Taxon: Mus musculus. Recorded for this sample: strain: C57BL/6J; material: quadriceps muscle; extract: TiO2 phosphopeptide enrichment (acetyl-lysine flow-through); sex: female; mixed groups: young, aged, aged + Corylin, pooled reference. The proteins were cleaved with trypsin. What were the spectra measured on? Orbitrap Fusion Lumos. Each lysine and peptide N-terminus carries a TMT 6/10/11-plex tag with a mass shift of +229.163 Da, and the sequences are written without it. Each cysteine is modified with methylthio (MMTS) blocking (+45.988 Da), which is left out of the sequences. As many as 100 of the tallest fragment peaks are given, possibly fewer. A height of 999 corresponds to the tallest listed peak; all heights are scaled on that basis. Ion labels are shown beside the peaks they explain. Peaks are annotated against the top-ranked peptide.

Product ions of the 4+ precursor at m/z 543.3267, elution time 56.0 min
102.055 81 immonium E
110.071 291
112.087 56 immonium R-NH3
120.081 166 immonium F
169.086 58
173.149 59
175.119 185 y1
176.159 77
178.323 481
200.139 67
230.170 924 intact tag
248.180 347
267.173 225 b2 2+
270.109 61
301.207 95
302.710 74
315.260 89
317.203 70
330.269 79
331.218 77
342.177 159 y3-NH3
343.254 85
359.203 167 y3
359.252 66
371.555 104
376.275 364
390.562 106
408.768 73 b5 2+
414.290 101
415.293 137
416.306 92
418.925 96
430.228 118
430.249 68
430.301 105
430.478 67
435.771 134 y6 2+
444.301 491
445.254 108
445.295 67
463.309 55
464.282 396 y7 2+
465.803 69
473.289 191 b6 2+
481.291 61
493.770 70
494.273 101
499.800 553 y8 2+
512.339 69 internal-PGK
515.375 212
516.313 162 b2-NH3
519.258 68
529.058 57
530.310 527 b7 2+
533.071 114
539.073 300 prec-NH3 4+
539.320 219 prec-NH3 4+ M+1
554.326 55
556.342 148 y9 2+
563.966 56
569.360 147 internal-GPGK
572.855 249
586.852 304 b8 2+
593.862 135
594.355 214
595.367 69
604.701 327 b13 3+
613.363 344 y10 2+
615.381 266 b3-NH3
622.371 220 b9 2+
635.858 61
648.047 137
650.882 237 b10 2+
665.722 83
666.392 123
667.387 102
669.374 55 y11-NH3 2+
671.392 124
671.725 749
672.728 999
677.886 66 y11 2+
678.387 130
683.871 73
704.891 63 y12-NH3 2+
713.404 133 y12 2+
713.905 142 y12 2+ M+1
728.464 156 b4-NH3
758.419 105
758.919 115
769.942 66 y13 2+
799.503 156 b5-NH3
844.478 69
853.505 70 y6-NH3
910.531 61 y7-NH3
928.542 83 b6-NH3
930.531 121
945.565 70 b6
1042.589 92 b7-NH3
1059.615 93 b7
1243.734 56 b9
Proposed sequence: FRVLAENLAGPGKPSR
Chance of being right: 99%
Other possibilities: n/a
Mods: only the fixed ones; Theoretical neutral mass: 2169.2788 Da; Error: -0.5 ppm; Cleavages seen: 11 of 15; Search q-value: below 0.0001; Protein match: Titin (Ttn, A2ASS6); Species: Mus musculus; Observed mass: 2169.278 Da